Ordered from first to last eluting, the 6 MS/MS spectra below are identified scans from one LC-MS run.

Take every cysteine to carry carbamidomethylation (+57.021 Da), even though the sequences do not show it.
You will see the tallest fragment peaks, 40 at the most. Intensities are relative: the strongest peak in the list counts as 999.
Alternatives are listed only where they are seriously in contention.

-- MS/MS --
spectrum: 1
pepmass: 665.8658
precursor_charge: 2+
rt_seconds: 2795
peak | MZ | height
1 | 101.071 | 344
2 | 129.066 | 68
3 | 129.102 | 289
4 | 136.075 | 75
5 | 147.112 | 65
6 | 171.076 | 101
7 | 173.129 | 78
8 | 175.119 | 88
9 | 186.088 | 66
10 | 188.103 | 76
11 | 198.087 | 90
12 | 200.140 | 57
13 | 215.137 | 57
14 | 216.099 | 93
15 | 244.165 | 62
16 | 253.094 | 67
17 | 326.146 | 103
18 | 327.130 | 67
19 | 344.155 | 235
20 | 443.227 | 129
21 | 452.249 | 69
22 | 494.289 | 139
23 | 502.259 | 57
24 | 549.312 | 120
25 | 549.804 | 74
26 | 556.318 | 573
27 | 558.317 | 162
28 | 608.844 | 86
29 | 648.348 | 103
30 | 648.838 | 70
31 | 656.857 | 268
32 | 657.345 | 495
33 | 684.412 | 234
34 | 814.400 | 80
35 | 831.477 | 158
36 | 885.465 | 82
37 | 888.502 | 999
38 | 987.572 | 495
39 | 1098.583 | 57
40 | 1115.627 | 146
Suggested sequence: NTQVGFKPAGGVR
Confidence in the match: almost certain
Next best: none found
Backbone bonds with an ion: 8 of 12
Measured neutral mass: 1329.717 Da
Stretches of unproven order: P8-V12
Explained peaks: 175.119 (y1) | 556.318 (y6) | 684.412 (y7) | 831.477 (y8) | 888.502 (y9) | 987.572 (y10) | 494.289 (y10^2) | 1115.627 (y11) | 558.317 (y11^2) | 608.844 (y12^2) | 216.099 (b2) | 344.155 (b3) | 443.227 (b4) | 549.804 (y11-17^2) | 198.087 (b2-18) | 326.146 (b3-18) | 327.130 (b3-17) | 188.103 (a2) | 656.857 (p-18^2) | 657.345 (p-17^2) | 129.066 (int(AG)) | 186.088 (int(AGG)) | 101.071 (Q immonium)

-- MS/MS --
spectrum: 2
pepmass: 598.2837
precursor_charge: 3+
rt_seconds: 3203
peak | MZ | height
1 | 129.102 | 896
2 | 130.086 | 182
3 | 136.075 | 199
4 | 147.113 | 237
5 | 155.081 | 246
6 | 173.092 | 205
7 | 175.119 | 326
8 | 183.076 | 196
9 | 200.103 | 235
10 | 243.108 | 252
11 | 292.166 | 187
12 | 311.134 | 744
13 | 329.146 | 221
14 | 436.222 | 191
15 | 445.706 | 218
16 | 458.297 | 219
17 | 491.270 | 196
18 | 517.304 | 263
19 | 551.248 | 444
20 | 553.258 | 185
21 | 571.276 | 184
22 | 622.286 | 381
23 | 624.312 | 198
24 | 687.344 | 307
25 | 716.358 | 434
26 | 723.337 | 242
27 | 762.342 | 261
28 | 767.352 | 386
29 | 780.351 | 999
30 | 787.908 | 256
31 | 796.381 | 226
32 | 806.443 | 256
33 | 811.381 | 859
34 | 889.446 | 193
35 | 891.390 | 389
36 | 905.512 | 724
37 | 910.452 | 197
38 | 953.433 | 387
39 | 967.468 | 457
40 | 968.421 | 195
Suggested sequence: EAQLEAATAQGTADAAM[Oxidation]K
Confidence in the match: highly likely
Next best: none found
Backbone bonds with an ion: 8 of 17
Measured neutral mass: 1791.829 Da
Stretches of unproven order: E1-Q3, L4-E5, A6-Q10, A15-M17
Explained peaks: 147.113 (y1) | 436.222 (y4) | 551.248 (y5) | 622.286 (y6) | 723.337 (y7) | 780.351 (y8) | 329.146 (b3) | 571.276 (b5) | 129.102 (y1-18) | 130.086 (y1-17) | 716.358 (y8-64) | 762.342 (y8-18) | 891.390 (y9-17) | 445.706 (y9-18^2) | 183.076 (b2-18) | 311.134 (b3-18) | 553.258 (b5-18) | 796.381 (b8-18) | 173.092 (a2) | 200.103 (int(AQ))

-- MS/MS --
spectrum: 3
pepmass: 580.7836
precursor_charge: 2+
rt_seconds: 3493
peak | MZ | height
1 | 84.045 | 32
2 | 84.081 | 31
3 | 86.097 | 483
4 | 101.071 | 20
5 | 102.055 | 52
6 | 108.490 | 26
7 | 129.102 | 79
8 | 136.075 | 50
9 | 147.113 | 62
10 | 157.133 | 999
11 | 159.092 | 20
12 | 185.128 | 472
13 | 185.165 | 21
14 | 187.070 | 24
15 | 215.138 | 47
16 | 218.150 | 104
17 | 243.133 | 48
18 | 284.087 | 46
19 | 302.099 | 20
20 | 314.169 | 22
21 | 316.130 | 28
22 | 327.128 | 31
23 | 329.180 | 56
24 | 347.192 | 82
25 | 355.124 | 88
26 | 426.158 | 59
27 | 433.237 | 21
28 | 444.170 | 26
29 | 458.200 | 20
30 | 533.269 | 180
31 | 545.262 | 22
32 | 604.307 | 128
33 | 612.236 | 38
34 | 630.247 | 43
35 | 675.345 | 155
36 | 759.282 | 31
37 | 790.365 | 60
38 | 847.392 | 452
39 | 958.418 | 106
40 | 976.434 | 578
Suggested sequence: ALEGDAAWEAK
Confidence in the match: almost certain
Next best: none found
Backbone bonds with an ion: 10 of 10
Measured neutral mass: 1159.553 Da
Stretches of unproven order: none
Explained peaks: 147.113 (y1) | 218.150 (y2) | 347.192 (y3) | 533.269 (y4) | 604.307 (y5) | 675.345 (y6) | 790.365 (y7) | 847.392 (y8) | 976.434 (y9) | 545.262 (y10^2) | 185.128 (b2) | 314.169 (b3) | 129.102 (y1-18) | 329.180 (y3-18) | 958.418 (y9-18) | 157.133 (a2) | 187.070 (int(EG)) | 215.138 (int(LE-28)) | 243.133 (int(LE)) | 284.087 (int(EGD-18)) | 302.099 (int(EGD)) | 316.130 (int(WE)) | 458.200 (int(AAWE)) | 84.045 (E-18 immonium) | 84.081 (K-17 immonium) | 86.097 (L/I immonium) | 102.055 (E immonium) | 159.092 (W immonium)

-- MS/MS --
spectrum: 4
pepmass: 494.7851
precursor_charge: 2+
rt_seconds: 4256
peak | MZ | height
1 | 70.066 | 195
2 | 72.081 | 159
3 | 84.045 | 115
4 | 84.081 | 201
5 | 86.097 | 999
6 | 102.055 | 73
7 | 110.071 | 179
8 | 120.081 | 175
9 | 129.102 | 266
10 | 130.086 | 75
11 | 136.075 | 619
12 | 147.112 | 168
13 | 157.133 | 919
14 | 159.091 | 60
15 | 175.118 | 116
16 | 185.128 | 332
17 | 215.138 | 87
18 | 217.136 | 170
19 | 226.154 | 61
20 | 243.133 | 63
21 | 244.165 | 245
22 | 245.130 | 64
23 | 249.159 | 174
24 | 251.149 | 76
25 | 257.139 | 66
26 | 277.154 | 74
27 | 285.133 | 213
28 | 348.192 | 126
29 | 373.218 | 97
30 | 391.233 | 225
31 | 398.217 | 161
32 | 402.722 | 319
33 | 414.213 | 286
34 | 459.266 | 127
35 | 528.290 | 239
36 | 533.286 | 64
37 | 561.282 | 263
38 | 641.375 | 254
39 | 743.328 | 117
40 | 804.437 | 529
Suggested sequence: ALYIHFPK
Confidence in the match: almost certain
Next best: none found
Backbone bonds with an ion: 7 of 7
Measured neutral mass: 987.556 Da
Stretches of unproven order: none
Explained peaks: 147.112 (y1) | 244.165 (y2) | 391.233 (y3) | 528.290 (y4) | 641.375 (y5) | 804.437 (y6) | 402.722 (y6^2) | 459.266 (y7^2) | 185.128 (b2) | 348.192 (b3) | 129.102 (y1-18) | 130.086 (y1-17) | 226.154 (y2-18) | 157.133 (a2) | 245.130 (int(FP)) | 249.159 (int(LY-28)) | 251.149 (int(IH)) | 257.139 (int(HF-28)) | 277.154 (int(LY)) | 285.133 (int(HF)) | 398.217 (int(IHF)) | 414.213 (int(YIH)) | 561.282 (int(YIHF)) | 70.066 (P immonium) | 84.081 (K-17 immonium) | 86.097 (L/I immonium) | 110.071 (H immonium) | 120.081 (F immonium) | 136.075 (Y immonium)

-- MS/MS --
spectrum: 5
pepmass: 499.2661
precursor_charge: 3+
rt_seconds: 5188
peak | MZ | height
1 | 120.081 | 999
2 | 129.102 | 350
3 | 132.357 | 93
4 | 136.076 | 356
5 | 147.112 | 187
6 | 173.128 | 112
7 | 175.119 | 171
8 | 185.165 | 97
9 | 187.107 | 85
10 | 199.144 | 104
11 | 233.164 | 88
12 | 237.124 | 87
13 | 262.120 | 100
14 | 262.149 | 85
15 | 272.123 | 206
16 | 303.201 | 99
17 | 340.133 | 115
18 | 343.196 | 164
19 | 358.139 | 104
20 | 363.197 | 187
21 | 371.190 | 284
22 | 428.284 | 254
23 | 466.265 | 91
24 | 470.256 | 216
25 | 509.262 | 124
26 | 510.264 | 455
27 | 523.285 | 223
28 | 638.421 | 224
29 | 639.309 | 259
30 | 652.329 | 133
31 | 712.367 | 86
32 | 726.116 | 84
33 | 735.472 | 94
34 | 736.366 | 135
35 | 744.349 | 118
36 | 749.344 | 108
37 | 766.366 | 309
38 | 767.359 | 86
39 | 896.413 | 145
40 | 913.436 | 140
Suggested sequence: VGDVVIFNEGYGVK
Confidence in the match: almost certain
Next best: none found
Backbone bonds with an ion: 10 of 13
Measured neutral mass: 1494.776 Da
Stretches of unproven order: V1-D3, G12-V13
Explained peaks: 147.112 (y1) | 303.201 (y3) | 466.265 (y4) | 523.285 (y5) | 262.149 (y5^2) | 652.329 (y6) | 766.366 (y7) | 913.436 (y8) | 272.123 (b3) | 371.190 (b4) | 470.256 (b5) | 749.344 (y7-17) | 896.413 (y8-17) | 129.102 (a2) | 343.196 (a4) | 199.144 (int(VV)) | 262.120 (int(FN)) | 120.081 (F immonium) | 136.076 (Y immonium)

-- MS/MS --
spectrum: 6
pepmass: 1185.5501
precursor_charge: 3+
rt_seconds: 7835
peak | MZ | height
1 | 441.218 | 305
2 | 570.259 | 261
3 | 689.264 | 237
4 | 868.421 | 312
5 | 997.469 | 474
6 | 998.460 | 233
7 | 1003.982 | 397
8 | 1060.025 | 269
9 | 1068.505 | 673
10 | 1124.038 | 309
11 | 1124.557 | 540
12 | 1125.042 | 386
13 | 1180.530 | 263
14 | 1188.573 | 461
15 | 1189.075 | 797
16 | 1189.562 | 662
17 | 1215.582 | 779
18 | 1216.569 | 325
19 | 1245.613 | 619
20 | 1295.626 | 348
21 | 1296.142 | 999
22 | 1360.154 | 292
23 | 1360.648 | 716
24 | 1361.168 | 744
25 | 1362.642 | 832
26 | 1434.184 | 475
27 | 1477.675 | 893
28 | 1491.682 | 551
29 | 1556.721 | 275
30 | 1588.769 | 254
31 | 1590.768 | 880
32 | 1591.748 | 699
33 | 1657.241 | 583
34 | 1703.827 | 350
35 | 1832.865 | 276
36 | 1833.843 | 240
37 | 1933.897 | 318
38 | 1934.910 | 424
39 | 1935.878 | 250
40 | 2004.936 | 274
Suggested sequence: LESDEDFETLEELATEILDFFAENALEHER
Confidence in the match: almost certain
Next best: none found
Backbone bonds with an ion: 18 of 29
Measured neutral mass: 3553.628 Da
Stretches of unproven order: L1-D6, T9-L10, E12-L13, N24-L26, H28-R30
Explained peaks: 441.218 (y3) | 570.259 (y4) | 868.421 (y7) | 997.469 (y8) | 1068.505 (y9) | 1215.582 (y10) | 1362.642 (y11) | 1477.675 (y12) | 1590.768 (y13) | 1703.827 (y14) | 1832.865 (y15) | 1933.897 (y16) | 2004.936 (y17) | 1124.038 (y19^2) | 1188.573 (y20^2) | 1295.626 (y22^2) | 1360.154 (y23^2) | 689.264 (b6) | 1189.075 (y20^2 13C) | 1360.648 (y23^2 13C) | 1934.910 (y16 13C)

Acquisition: Sample details: organism: Loripes orbiculatus with symbionts (Candidatus Thiodiazotropha taylori, Shewanella sp.); material: gill tissue; setting: intertidal seagrass sediment. The proteins had been digested by trypsin. MS2 spectra: HCD, acquired on Q Exactive HF.